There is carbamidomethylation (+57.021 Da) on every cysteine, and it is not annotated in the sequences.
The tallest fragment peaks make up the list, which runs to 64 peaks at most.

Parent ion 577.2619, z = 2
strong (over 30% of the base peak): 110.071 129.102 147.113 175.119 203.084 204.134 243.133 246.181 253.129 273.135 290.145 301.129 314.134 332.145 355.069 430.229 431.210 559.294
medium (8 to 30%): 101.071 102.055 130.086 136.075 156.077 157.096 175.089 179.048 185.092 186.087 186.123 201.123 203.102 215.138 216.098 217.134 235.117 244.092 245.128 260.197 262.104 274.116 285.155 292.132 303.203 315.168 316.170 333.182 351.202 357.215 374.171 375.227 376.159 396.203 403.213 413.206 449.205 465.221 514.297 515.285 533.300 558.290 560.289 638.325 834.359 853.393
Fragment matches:
y1 +H 156.077
y2 +P 253.129
y8 853.393
b2 +HY 301.129
y2-H2O 235.117
b3-H2O 396.203
a2 273.135
immonium H 110.071
immonium Y 136.075
Matches:
1. HYLAAACNPH (confidence 0.40)
2. DQFSWDEVK (confidence 0.05)
More than one sequence is compatible with the scan.

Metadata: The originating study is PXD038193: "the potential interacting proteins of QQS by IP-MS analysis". Species of origin: Arabidopsis thaliana. Sample details: material: anthers; time: flower stage 12-15; genotype: QQS overexpression (35S:QQS-Flag); extract: anti-FLAG immunoprecipitation. Protease: trypsin. Run on LTQ, fragmented with HCD.